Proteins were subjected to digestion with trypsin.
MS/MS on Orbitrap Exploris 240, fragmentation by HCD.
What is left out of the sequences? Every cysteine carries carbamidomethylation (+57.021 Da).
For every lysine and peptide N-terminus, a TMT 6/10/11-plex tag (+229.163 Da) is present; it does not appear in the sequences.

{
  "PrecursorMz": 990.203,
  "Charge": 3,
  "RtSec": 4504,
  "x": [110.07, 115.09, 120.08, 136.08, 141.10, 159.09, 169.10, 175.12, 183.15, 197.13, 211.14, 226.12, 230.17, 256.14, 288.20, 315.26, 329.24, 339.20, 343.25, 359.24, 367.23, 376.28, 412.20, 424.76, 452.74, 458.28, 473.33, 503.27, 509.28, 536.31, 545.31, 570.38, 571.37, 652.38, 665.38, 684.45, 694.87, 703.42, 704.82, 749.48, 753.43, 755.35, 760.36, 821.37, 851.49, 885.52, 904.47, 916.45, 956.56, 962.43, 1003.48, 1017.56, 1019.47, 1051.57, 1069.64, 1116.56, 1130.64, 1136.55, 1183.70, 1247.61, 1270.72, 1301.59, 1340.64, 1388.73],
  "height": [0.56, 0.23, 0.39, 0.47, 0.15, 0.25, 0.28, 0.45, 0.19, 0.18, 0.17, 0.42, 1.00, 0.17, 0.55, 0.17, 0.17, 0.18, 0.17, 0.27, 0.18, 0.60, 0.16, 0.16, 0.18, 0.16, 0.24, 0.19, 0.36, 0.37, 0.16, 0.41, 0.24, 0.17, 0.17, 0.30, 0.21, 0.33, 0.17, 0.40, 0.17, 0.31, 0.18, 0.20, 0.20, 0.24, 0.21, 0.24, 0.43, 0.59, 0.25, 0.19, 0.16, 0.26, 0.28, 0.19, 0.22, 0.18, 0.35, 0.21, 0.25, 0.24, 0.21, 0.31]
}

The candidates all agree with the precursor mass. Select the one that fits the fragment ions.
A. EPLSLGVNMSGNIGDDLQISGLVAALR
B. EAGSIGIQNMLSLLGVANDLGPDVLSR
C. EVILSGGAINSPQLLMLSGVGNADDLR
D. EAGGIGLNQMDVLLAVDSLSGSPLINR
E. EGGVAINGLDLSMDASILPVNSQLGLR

Candidate C, EVILSGGAINSPQLLMLSGVGNADDLR. b and y ions with a match: 3 for A, 1 for B, 15 for C, 2 for D and 2 for E.

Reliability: 98%
Fragment assignments:
y1: 175.12
tag ion: 230.17
y2: 288.20
int PQL: 339.20
b2: 458.28
b3: 571.37
b4: 684.45
y7: 760.36
b7: 885.52
y9: 916.45
b8: 956.56
y10: 1003.48
b9: 1069.64
y11: 1116.56
b10: 1183.70
y12: 1247.61
b11: 1270.72